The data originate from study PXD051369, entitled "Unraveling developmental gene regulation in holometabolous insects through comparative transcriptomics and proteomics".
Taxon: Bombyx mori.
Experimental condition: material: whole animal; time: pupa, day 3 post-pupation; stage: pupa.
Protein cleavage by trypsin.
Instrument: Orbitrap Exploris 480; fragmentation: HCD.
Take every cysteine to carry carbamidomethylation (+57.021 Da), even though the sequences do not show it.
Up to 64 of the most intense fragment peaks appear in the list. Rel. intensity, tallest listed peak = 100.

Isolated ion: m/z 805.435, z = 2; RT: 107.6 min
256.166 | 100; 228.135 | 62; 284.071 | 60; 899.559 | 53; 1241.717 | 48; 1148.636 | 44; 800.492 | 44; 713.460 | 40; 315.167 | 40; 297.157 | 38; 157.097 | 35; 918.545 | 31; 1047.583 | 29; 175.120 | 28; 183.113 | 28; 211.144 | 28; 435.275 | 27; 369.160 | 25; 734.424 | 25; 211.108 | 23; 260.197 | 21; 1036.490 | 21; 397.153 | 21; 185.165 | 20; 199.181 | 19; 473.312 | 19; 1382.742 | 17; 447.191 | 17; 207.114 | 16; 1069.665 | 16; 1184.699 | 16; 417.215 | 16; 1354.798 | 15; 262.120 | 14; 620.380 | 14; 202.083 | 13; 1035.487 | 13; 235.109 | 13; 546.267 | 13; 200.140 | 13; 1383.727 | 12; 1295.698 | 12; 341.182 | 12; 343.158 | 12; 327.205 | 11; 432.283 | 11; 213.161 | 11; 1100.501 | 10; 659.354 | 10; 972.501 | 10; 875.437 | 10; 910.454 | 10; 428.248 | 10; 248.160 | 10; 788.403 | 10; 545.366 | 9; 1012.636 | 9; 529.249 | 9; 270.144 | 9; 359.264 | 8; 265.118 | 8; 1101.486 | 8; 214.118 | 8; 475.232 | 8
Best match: LNSFTEIANFNVLK [very strong, 99%]
Modifications: none
Chemical formula: C74H116N18O22
Matched intensity: 30%
Backbone bonds with an ion: 10 of 13
Measured neutral mass: 1608.855 Da
Labelled peaks:
- a2, 200.14
- b2-NH3, 211.11
- b2, 228.14
- y2, 260.20
- b3-H2O, 297.16
- b3, 315.17
- internal NVL, 327.21
- y3, 359.26
- y4, 473.31
- internal NFNV, 475.23
- y5, 620.38
- y6, 734.42
- y8, 918.55
- y9, 1047.58
- y10, 1148.64
- y11, 1295.70
- y12, 1382.74